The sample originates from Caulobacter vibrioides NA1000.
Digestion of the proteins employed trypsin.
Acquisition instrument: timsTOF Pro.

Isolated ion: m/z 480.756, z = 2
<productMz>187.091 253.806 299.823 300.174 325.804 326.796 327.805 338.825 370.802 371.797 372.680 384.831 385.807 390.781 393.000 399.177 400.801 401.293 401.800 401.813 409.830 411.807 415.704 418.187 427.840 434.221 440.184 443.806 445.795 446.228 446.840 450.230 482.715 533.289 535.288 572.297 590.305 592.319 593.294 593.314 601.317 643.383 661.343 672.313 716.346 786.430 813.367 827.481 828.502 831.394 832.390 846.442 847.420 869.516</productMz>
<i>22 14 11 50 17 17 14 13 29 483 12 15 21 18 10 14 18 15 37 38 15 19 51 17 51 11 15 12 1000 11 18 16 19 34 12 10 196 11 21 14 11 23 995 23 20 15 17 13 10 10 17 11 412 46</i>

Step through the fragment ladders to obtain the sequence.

For precursor m/z 480.756 and charge 2+: neutral mass 959.497 Da.

y ladder as read from the C-terminus, with water plus a proton (19.018) as the base:
y ion 434.221: +415.203 = a gap that this step does not resolve
y ion 533.289: +99.068 = V
y ion 590.305: +57.016 = G
y ion 661.343: +71.038 = A
y ion 847.420: +186.077 = W
Remaining mass between the last y ion and MH+: 113.08 = L/I

Putting the steps together: LWAGV<415.203>. This is not a full sequence. L is written for L/I.

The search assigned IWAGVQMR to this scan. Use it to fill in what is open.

The gap of 415.203 is QMR, calculated 415.200.
Total: 959.501 Da calculated, 959.497 Da from the precursor.

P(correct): 99%
Annotated peaks: b2 = 300.174, y7-NH3++ = 415.704, y3 = 434.221, y4 = 533.289, y5 = 590.305, y6 = 661.343, y7 = 847.420